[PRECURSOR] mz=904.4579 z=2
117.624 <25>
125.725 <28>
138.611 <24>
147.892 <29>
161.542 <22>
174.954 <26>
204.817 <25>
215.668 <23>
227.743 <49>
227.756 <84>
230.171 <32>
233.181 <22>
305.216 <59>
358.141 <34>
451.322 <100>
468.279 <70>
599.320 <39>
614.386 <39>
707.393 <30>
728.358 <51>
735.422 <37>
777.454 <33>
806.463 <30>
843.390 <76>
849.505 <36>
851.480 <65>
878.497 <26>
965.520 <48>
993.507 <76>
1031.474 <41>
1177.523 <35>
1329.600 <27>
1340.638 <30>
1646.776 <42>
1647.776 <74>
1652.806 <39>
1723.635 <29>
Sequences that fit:
1. [TMTpro]-YMEDSTYYK[TMTpro] [99%]
PTMs: a TMTpro tag on the N-terminus and a TMTpro tag on K9; Theoretical neutral mass: 1806.8995 Da; Intensity explained: 39%; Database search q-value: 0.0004; Protein: Focal adhesion kinase 1 (PTK2, Q05397)
Assignments:
305.216: intact tag
451.322: y1
468.279: b1
599.320: b2
614.386: y2
728.358: b3
777.454: y3
843.390: b4
878.497: y4
965.520: y5
1031.474: b6
1340.638: y8

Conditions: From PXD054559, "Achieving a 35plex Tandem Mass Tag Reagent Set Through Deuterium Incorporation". The sample was sourced from Homo sapiens. Conditions of this sample: material: cells. Cleaved with trypsin. Fragmentation type: HCD.